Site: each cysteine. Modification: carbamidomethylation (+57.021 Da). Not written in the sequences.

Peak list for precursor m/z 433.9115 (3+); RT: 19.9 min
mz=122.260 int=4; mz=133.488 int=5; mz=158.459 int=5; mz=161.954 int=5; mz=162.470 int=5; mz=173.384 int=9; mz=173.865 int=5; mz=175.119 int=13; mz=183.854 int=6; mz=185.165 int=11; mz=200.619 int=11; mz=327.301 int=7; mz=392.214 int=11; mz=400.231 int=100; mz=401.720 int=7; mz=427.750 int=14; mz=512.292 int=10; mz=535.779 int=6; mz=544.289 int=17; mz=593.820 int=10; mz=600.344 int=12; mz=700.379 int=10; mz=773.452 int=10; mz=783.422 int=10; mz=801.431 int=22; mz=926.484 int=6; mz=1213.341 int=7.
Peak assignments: 175.119 -> y1 +R, 400.231 -> y3 +PQ, 200.619 -> y3++, 600.344 -> y5 +TV, 544.289 -> y9++, 593.820 -> y10++ +V, 700.379 -> b6, 801.431 -> b7 +T, 535.779 -> y9-NH3++, 783.422 -> b7-H2O, 392.214 -> b7-H2O++, 185.165 -> a2
Suggested sequence: LVRPSM[+15.9949]TVPQR
Confidence: 0.85
Other contenders: LVRP[+15.9949]SMTVPQR [0.10]
Same sequence; the site is what is uncertain.
PTMs: oxidation on M6
Molecular formula: C55H98N18O16S
Calculated monoisotopic mass: 1298.7129 Da
Precursor mass error: -0.2 ppm
Matched intensity: 69%
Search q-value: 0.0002
Organism: Ferrimicrobium acidiphilum
Neutral mass: 1298.713 Da
Stretches of unproven order: R3-M6, P9-Q10

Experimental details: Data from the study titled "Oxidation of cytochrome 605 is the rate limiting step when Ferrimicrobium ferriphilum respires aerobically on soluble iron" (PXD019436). Derived from Ferrimicrobium acidiphilum DSM 19497. Sample details: strain: DSM 19497; material: cells. The digestion used trypsin. Acquired on Orbitrap Fusion with HCD.